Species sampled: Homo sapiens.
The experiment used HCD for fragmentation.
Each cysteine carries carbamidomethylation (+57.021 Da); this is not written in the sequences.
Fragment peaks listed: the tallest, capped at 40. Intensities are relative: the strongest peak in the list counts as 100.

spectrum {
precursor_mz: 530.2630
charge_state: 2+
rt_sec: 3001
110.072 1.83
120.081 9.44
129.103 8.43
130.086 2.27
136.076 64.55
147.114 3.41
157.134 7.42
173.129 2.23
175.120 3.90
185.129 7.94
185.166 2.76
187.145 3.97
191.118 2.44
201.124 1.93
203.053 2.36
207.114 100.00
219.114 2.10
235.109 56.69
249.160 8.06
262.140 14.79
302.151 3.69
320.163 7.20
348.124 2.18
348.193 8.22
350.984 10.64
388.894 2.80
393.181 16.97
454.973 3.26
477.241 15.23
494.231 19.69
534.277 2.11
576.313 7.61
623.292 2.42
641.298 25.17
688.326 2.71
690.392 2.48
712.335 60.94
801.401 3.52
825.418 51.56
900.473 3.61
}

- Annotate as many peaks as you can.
  y1 +K = 147.114, y2 +D = 262.140, y3 +M = 393.181, y4 +T = 494.231, y5 +F = 641.298, y6 +A = 712.335, y7 +I = 825.418, b2 +AY = 235.109, b3 +I = 348.193, y1-H2O = 129.103, y1-NH3 = 130.086, y5-H2O = 623.292, a2 = 207.114, int(IA-CO) = 157.134, int(IA) = 185.129, int(AF-CO) = 191.118, int(AF) = 219.114, int(AFT-H2O) = 302.151, int(AFT) = 320.163, int(TMD) = 348.124, imm(F) = 120.081, imm(Y) = 136.076

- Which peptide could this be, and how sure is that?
  1. AYIAFTMDK - high

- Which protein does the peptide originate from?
  Paired amphipathic helix protein Sin3a (SIN3A, Q96ST3), residues 991 to 999.